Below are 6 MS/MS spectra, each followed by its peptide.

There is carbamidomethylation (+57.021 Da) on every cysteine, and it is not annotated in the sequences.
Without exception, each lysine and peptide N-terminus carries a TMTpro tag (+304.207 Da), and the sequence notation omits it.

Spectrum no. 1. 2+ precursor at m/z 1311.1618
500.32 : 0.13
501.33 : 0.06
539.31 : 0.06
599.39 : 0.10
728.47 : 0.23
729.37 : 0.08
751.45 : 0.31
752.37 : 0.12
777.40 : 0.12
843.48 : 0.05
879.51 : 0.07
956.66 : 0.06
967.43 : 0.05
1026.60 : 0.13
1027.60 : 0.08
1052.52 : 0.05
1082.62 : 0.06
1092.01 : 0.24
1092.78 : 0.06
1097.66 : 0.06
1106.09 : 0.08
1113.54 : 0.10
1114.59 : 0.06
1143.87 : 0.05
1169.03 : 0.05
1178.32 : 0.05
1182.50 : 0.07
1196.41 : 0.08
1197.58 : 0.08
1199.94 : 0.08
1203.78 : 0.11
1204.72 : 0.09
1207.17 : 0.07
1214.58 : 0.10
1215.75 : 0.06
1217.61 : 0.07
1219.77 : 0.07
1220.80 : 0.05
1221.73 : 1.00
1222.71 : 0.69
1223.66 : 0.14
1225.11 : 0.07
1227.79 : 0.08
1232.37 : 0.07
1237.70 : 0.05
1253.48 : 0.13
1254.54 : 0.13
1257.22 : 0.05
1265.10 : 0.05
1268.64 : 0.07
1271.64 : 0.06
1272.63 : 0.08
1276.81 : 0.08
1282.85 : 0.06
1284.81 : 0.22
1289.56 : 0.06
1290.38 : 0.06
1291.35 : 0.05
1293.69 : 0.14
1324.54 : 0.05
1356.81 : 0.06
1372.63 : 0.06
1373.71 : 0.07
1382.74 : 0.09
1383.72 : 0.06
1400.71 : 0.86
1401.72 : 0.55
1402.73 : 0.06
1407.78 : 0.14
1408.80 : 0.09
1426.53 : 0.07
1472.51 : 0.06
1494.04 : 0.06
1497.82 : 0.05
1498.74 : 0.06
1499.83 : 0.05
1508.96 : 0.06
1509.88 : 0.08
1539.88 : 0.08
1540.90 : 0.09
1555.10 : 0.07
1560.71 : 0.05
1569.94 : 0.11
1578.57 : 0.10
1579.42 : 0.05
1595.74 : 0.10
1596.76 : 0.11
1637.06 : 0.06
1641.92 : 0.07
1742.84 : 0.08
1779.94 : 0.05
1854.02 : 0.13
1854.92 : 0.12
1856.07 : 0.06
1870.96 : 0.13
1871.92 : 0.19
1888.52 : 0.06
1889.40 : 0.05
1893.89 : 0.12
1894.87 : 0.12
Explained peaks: 500.32 = y4+; 599.39 = y5+; 728.47 = y6+; 843.48 = y7+; 956.66 = y8+; 1027.60 = y9+; 1221.73 = y11+; 1407.78 = y13+; 1508.96 = y14+; 1595.74 = y15+; 1742.84 = y16+; 1870.96 = y17+; 539.31 = b2+; 751.45 = b4+; 879.51 = b5+; 1026.60 = b6+; 1113.54 = b7+; 1214.58 = b8+; 1271.64 = b9+; 1400.71 = b10+; 1497.82 = b11+; 1893.89 = b15+; 1203.78 = y11-H2O+; 1854.02 = y17-NH3+; 1382.74 = b10-H2O+; 501.33 = y4+ isotope; 729.37 = y6+ isotope; 752.37 = b4+ isotope; 1114.59 = b7+ isotope; 1215.75 = b8+ isotope; 1222.71 = y11+ isotope; 1401.72 = b10+ isotope; 1408.80 = y13+ isotope; 1596.76 = y15+ isotope; 1854.92 = y17-NH3+ isotope; 1894.87 = b15+ isotope
Candidates, best first: {"SFPDQFSTGEPPALDEVPEVR": "99%"}
Mass error: +4.2 ppm | Backbone bonds with an ion: 15 of 20

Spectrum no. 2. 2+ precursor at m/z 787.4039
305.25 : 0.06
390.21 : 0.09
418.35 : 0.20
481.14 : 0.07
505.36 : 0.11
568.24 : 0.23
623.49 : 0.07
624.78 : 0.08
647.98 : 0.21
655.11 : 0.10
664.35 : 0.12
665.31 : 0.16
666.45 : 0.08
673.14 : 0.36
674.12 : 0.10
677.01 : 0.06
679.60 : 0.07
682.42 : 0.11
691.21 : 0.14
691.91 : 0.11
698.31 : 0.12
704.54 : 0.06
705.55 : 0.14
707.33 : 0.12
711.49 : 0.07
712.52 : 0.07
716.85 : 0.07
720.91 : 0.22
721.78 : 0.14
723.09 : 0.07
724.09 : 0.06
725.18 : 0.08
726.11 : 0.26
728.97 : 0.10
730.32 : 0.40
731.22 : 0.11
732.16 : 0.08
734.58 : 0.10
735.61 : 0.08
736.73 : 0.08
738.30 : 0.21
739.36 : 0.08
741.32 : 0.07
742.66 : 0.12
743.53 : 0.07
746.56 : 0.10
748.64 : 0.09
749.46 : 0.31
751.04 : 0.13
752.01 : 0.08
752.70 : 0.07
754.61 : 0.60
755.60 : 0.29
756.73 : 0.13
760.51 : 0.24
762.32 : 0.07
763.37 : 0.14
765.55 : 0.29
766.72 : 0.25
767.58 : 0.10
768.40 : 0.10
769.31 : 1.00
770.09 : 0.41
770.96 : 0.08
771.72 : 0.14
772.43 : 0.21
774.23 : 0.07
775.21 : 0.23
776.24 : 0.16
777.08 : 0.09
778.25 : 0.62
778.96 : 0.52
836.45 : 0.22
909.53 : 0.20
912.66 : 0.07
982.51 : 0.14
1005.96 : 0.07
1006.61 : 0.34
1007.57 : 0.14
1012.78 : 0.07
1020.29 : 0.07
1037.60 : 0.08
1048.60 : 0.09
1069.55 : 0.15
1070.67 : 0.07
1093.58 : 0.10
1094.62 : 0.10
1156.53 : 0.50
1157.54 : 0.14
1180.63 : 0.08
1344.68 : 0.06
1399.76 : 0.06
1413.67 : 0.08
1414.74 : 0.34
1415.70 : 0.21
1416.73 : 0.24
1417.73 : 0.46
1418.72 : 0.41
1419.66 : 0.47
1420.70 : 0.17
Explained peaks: 665.31 = y6+; 982.51 = y9+; 1069.55 = y10+; 1156.53 = y11+; 418.35 = b1+; 505.36 = b2+; 679.60 = b4+; 909.53 = b6+; 1037.60 = b7+; 1399.76 = b11+; 762.32 = b5-H2O+; 390.21 = a1+; 778.25 = precursor-H2O++; 666.45 = y6+ isotope; 1070.67 = y10+ isotope; 1157.54 = y11+ isotope
Candidates, best first: {"LSSSTEQSTSSR": "99%"}
Mass error: +1.1 ppm | Backbone bonds with an ion: 7 of 11

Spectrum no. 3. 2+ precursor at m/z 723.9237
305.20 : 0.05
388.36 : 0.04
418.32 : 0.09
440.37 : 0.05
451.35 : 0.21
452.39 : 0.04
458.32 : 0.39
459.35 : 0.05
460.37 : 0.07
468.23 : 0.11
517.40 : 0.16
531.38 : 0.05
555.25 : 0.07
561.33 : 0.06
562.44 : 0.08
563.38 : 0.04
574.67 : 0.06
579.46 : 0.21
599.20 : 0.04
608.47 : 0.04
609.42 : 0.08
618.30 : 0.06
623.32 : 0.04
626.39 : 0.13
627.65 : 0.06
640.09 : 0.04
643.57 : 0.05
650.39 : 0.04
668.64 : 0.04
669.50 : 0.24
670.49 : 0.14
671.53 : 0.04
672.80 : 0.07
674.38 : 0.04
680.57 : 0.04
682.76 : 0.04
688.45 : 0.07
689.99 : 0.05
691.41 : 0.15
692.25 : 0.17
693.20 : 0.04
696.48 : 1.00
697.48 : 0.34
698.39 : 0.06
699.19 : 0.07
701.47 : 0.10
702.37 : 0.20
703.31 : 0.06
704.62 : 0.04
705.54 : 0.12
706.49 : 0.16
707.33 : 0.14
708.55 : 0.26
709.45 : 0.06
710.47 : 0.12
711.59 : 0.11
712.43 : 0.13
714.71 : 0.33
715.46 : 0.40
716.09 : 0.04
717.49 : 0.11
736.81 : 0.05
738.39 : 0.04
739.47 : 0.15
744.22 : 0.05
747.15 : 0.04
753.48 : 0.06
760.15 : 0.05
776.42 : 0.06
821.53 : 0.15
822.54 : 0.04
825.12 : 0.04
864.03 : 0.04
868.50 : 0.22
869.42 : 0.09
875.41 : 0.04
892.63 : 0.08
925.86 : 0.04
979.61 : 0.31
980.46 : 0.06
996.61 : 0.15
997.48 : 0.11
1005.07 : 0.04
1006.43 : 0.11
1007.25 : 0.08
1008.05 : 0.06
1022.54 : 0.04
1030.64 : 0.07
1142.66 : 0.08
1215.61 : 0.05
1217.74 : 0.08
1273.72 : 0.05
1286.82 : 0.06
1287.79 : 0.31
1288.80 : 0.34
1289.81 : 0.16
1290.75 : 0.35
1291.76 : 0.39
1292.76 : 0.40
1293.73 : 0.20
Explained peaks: 451.35 = y1+; 579.46 = y2+; 708.55 = y3+; 821.53 = y4+; 892.63 = y5+; 979.61 = y6+; 468.23 = b1+; 555.25 = b2+; 626.39 = b3+; 739.47 = b4+; 868.50 = b5+; 996.61 = b6+; 562.44 = y2-NH3+; 691.41 = y3-NH3+; 608.47 = b3-H2O+; 440.37 = a1+; 714.71 = precursor-H2O++; 452.39 = y1+ isotope; 709.45 = y3+ isotope; 822.54 = y4+ isotope; 869.42 = b5+ isotope; 980.46 = y6+ isotope; 997.48 = b6+ isotope
Candidates, best first: {"YSALEQK": "99%"}
Mass error: -3.2 ppm | Backbone bonds with an ion: 6 of 6

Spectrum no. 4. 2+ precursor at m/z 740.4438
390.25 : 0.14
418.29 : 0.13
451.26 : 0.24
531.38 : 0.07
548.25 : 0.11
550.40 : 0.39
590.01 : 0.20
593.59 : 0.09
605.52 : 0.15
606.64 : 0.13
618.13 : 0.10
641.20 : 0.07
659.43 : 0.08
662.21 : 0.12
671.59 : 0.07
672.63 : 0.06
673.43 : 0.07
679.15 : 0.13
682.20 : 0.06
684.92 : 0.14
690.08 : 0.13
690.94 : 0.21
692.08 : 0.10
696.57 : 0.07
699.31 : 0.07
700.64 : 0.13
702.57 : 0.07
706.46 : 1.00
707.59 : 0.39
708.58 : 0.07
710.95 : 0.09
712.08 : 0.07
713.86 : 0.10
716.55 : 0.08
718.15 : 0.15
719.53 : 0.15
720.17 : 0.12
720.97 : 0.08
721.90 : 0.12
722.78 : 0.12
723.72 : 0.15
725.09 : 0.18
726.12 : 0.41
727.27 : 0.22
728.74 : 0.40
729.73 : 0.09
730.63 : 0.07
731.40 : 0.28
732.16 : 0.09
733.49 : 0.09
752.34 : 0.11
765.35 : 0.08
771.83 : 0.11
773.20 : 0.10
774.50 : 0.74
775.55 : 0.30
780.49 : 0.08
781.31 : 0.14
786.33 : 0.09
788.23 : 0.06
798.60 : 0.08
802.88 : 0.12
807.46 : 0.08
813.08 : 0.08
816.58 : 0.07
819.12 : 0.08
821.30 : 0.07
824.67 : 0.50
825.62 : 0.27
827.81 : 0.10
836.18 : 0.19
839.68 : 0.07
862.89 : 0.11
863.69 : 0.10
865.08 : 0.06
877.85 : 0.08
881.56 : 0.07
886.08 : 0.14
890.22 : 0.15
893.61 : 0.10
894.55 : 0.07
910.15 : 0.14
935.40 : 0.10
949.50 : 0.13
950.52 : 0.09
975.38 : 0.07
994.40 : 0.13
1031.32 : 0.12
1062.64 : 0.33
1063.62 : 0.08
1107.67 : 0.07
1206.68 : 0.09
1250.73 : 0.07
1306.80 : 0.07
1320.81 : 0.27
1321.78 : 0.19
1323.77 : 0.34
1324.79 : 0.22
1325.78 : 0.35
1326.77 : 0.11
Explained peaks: 706.46 = y6+; 821.30 = y7+; 949.50 = y8+; 1062.64 = y9+; 418.29 = b1+; 531.38 = b2+; 659.43 = b3+; 774.50 = b4+; 994.40 = b6+; 1107.67 = b7+; 1206.68 = b8+; 390.25 = a1+; 731.40 = precursor-H2O++; 707.59 = y6+ isotope; 775.55 = b4+ isotope; 950.52 = y8+ isotope; 1063.62 = y9+ isotope
Candidates, best first: {"LLQDYGLVVR": "98%"}
Mass error: -3.4 ppm | Backbone bonds with an ion: 7 of 9

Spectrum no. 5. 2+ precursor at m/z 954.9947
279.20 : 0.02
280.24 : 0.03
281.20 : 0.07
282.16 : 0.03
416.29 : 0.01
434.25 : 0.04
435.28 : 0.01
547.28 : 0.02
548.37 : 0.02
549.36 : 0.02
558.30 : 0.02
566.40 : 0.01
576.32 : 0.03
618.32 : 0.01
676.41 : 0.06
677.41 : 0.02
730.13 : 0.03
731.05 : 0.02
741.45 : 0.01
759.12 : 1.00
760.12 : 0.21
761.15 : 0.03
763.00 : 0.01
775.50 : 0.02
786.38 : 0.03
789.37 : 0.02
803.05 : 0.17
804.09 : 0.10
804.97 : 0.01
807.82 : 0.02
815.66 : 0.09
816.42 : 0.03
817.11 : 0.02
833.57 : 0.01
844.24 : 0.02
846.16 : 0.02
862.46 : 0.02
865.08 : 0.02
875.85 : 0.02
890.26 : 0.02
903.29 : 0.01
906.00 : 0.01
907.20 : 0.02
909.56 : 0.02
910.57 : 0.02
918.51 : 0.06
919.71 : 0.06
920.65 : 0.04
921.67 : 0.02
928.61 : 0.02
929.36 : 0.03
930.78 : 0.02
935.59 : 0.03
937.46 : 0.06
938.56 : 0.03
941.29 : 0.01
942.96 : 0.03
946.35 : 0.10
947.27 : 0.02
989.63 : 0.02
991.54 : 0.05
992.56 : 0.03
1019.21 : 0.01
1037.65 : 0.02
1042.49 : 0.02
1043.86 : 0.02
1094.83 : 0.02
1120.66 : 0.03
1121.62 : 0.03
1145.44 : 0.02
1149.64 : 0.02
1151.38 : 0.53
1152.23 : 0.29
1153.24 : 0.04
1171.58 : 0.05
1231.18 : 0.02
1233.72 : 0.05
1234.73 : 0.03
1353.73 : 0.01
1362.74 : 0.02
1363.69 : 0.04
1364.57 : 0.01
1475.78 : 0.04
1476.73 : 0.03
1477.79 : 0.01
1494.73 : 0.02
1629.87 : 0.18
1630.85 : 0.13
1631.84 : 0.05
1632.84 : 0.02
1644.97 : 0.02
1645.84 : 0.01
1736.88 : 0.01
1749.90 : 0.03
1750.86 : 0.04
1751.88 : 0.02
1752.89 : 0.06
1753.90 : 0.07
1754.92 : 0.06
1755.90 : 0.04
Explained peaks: 416.29 = y3+; 991.54 = y8+; 1120.66 = y9+; 1233.72 = y10+; 1362.74 = y11+; 434.25 = b1+; 676.41 = b3+; 789.37 = b4+; 918.51 = b5+; 1149.64 = b7+; 435.28 = b1+ isotope; 677.41 = b3+ isotope; 992.56 = y8+ isotope; 1234.73 = y10+ isotope
Candidates, best first: {"ELELEACSQELQR": "90%"}
Mass error: +8.6 ppm | Backbone bonds with an ion: 7 of 12

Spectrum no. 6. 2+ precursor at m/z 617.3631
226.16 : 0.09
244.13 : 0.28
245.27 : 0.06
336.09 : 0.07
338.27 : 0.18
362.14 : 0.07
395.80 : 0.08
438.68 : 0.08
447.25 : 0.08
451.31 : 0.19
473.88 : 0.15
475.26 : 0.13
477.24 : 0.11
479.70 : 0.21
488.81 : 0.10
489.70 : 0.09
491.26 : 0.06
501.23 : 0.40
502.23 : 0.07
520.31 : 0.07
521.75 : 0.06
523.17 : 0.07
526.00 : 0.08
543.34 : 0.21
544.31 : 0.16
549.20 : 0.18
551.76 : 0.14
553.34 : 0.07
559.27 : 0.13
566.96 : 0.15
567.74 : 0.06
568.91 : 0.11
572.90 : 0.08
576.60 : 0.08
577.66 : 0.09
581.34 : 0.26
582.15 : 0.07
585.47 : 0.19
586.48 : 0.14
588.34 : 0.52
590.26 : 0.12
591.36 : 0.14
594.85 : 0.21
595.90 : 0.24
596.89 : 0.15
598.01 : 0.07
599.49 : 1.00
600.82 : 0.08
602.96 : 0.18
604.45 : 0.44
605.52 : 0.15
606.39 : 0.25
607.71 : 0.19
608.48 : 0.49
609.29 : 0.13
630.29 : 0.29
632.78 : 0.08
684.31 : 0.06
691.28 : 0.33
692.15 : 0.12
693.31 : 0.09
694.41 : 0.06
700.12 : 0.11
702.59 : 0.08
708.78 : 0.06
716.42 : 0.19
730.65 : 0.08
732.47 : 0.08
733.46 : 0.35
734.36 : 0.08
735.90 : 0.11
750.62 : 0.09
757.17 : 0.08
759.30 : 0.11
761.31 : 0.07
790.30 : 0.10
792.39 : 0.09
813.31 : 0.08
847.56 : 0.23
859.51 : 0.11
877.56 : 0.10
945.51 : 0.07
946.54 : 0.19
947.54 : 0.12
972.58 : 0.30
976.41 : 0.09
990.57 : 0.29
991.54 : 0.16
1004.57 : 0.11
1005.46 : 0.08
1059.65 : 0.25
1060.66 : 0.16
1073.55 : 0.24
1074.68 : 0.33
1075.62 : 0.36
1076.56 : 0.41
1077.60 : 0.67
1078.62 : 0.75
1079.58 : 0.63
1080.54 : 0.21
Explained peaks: 501.23 = y4+; 630.29 = y5+; 759.30 = y6+; 362.14 = b1+; 475.26 = b2+; 604.45 = b3+; 733.46 = b4+; 847.56 = b5+; 946.54 = b6+; 1059.65 = b7+; 447.25 = a2+; 576.60 = a3+; 608.48 = precursor-H2O++; 502.23 = y4+ isotope; 605.52 = b3+ isotope; 734.36 = b4+ isotope; 947.54 = b6+ isotope; 1060.66 = b7+ isotope
Candidates, best first: {"GIEENVLR": "90%"}
Mass error: +5.4 ppm | Backbone bonds with an ion: 7 of 7

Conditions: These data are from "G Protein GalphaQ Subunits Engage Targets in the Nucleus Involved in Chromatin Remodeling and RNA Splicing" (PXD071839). Species sampled: Homo sapiens. Proteolysis was carried out with trypsin. Fragmentation was carried out by CID, with Orbitrap Fusion as the instrument. Fragment masses are of low resolution, good to about 0.5 m/z.